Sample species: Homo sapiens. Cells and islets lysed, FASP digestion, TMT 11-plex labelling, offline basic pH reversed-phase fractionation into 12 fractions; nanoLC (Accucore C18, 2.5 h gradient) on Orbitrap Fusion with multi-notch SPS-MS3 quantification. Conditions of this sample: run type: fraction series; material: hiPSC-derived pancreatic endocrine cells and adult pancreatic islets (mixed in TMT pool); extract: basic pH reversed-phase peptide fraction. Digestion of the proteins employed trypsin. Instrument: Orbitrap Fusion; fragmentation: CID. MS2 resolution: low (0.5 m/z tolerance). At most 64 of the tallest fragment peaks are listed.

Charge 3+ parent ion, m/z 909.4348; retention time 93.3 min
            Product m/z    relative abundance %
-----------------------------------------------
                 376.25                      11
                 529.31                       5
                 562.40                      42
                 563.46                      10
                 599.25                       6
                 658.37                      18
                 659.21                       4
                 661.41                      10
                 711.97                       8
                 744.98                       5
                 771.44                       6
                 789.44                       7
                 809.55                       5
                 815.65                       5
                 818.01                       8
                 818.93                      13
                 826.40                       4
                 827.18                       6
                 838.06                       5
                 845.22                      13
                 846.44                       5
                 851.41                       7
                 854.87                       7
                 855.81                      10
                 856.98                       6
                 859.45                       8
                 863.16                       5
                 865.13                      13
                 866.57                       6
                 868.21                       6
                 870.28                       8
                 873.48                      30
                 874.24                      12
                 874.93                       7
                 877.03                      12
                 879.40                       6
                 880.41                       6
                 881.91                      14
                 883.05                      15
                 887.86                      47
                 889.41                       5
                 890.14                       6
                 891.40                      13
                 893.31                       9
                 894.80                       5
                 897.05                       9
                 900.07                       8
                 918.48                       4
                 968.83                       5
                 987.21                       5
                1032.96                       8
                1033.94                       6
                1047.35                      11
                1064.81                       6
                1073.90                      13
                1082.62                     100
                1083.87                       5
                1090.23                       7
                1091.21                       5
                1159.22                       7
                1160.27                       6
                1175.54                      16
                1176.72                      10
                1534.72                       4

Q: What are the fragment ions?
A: 376.25 [y1 +K(tmt)] | 562.40 [y2 +W] | 661.41 [y3 +V] | 789.44 [y4 +Q] | 918.48 [y5 +E] | 1047.35 [y14^2] | 711.97 [b10^2] | 818.93 [b12^2 +LT] | 1082.62 [b17^2] | 771.44 [y4-H2O] | 1073.90 [b17-H2O^2] | 563.46 [y2+i]

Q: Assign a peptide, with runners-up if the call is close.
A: C(cam)QTQDK(tmt)DADMLTGDEQVWK(tmt)
Chance of being right: 0.90